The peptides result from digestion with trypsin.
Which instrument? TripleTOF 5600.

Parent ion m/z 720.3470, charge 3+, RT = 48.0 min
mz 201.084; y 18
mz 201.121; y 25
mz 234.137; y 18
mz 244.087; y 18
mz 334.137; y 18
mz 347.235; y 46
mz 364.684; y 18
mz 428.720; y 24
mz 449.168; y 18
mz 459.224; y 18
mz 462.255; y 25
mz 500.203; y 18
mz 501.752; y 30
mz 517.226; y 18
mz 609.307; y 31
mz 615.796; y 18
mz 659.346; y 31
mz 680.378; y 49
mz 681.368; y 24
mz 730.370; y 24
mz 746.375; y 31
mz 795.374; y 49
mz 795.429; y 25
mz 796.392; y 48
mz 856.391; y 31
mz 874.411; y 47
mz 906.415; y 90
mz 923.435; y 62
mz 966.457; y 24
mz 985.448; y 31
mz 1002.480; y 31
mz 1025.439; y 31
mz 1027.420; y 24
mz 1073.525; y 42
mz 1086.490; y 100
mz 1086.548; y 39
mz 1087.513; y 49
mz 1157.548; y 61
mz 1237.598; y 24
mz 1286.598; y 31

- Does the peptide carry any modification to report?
  None.

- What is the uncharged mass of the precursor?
  2158.019 Da, obtained as 3 × (m/z − 1.00728).

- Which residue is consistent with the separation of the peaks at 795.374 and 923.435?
  The step is 128.061; glutamine (Q) has residue mass 128.059 and matches it.

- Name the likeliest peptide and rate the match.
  {"KTTVDNSQQAYQDAFDISK": "99%"}

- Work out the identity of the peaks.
  201.12 (internal-TV); 334.14 (internal-DAF); 347.24 (y3); 364.68 (b7-H2O++); 449.17 (internal-DAFD); 462.26 (y4); 501.75 (b9++); 659.35 (b6); 746.38 (b7); 795.37 (y7); 856.39 (y15-H2O++); 874.41 (b8); 906.42 (y8-NH3); 923.44 (y8); 985.45 (b9-NH3); 1002.48 (b9); 1073.53 (b10); 1086.49 (y9); 1157.55 (y10)